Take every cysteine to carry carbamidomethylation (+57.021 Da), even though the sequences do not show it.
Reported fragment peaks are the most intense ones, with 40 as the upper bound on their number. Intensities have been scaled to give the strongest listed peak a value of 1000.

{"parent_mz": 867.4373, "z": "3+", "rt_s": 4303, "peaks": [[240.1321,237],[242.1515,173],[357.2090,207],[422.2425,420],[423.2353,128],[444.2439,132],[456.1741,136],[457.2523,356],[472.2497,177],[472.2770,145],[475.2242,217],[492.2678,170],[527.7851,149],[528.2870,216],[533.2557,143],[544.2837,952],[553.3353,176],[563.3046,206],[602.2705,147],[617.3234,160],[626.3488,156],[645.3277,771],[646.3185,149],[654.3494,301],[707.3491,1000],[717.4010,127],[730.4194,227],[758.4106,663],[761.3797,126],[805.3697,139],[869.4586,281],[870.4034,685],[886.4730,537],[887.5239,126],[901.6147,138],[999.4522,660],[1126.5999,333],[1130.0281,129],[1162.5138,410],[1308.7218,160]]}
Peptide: M[Oxidation]LN[Deamidated]VGLLQPAAVTIYEYYSPNAR
Chance of being right: 85%
Mass error: -3.5 ppm
Backbone bonds with an ion: 10 of 22
What each peak is: y4 (457.2523), y5 (544.2837), y6 (707.3491), y7 (870.4034), y8 (999.4522), y9 (1162.5138), b4 (475.2242), b6 (645.3277), b7 (758.4106), b8 (886.4730), a7 (730.4194), int(PAA) (240.1321), int(LQ) (242.1515), int(YEY) (456.1741), int(PAAVTI) (553.3353)

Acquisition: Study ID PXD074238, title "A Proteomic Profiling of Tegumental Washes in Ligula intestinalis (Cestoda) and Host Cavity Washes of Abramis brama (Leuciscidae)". The sample: extract: PBS wash with protease inhibitors. enzyme=trypsin. Analysis was carried out on timsTOF Pro.